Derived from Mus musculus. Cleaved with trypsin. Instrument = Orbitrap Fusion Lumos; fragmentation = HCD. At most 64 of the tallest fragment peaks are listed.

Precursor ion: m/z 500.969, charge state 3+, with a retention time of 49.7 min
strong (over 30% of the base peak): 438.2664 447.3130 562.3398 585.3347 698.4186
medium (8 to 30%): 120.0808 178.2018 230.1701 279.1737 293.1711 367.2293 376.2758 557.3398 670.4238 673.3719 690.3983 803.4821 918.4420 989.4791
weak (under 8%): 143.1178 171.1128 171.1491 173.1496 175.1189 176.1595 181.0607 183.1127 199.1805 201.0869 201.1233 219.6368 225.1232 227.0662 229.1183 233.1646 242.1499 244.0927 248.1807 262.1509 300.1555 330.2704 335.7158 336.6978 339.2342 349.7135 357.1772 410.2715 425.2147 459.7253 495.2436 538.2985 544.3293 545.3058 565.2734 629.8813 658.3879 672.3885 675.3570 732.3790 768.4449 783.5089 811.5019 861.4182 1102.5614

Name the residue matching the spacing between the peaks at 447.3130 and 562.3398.
A difference of 115.0268 is observed; it matches aspartate (D), residue mass 115.0269.

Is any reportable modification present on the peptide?
Yes, it is modified: a TMT 6/10/11-plex tag on the N-terminus and a TMT 6/10/11-plex tag on K9.

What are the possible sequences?
(tmt)-HAFILQDAK(tmt), 99%

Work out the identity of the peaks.
376.2758,y1
447.3130,y2
562.3398,y3
690.3983,y4
803.4821,y5
367.2293,b1
438.2664,b2
219.6368,b2 2+
585.3347,b3
293.1711,b3 2+
698.4186,b4
349.7135,b4 2+
811.5019,b5
544.3293,y3-H2O
672.3885,y4-H2O
673.3719,y4-NH3
336.6978,y4-H2O 2+
339.2342,a1
410.2715,a2
557.3398,a3
670.4238,a4
783.5089,a5
242.1499,int(LQ)
244.0927,int(QD)
357.1772,int(LQD)
120.0808,F immonium
230.1701,tag ion

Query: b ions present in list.
b1, b2, b3, b4 and b5.

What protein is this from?
Complement C2 (C2, P21180), residues 442 to 450 (shared; other genes: 1).

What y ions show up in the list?
y1, y2, y3, y4 and y5.

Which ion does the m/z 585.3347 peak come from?
m/z 585.3347 is b3: the first 3 residues (HAF), charge 1+.